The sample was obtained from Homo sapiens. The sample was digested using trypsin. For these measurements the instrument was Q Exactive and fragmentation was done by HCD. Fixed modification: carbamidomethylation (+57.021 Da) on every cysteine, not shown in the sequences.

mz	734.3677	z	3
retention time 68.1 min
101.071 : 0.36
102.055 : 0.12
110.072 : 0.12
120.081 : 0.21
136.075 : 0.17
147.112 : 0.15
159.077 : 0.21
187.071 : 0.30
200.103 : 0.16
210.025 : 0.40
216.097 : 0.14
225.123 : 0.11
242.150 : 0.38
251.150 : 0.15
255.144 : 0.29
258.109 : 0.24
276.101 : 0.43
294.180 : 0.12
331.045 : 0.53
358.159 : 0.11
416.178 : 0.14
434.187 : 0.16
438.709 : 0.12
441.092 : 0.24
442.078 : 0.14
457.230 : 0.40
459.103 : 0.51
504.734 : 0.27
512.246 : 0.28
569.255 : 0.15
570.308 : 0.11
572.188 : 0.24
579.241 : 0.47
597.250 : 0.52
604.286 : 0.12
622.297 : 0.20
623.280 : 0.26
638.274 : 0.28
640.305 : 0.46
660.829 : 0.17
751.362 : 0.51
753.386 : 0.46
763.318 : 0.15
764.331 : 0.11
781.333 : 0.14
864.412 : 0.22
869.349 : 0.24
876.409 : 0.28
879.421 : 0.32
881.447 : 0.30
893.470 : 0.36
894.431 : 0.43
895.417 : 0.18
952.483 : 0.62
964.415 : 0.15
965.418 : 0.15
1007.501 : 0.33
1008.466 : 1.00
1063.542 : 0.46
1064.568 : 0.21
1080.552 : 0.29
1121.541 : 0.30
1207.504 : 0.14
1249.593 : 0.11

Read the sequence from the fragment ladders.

For precursor m/z 734.3677 and charge 3+: neutral mass 2200.081 Da.

y series read C-terminus first; origin at water plus a proton (19.018):
y2 255.144: +236.126 = maybe H + V; order not shown
y4 512.246: +257.102 = maybe A + W, or C(+57.02) + P, or E + Q; order not shown
y5 640.305: +128.059 = Q
y6 753.386: +113.081 = L/I
y7 881.447: +128.061 = Q
y8 952.483: +71.036 = A
y9 1080.552: +128.069 = Q
From the last y ion up to MH+: 1120.54 = an unassigned stretch

The b series is read from the N-terminus and starts from a proton (1.007):
b2 251.150: +250.143 = maybe H + L/I; order not shown
b(n) 638.274: +387.124 = an unassigned stretch
b(n) 751.362: +113.088 = L/I
b(n) 879.421: +128.059 = Q
b(n) 1008.466: +129.045 = E
b(n) 1121.541: +113.075 = L/I
b(n) 1249.593: +128.052 = Q

Sequence with mass gaps: <gap 250.143><gap 387.124>LQELQAQLQ<gap 257.102><gap 236.126>. L stands for leucine or isoleucine, which have the same mass.

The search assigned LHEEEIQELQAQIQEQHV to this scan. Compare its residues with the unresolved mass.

- LH: calculated 250.143, observed 250.143
- EEE: calculated 387.128, observed 387.124
- EQ: calculated 257.101, observed 257.102
- HV: calculated 236.127, observed 236.126
The peptide's calculated mass is 2200.076 Da.

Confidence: confident, 99%
Annotation:
101.071 → Imm-Q
102.055 → Imm-E
110.072 → Imm-H
251.150 → b2
255.144 → y2
504.734 → b8++
512.246 → y4
622.297 → y5-H2O
623.280 → y5-NH3
638.274 → b5
640.305 → y5
660.829 → b11++
751.362 → b6
753.386 → y6
864.412 → y7-NH3
879.421 → b7
881.447 → y7
952.483 → y8
1008.466 → b8
1080.552 → y9
1121.541 → b9
1249.593 → b10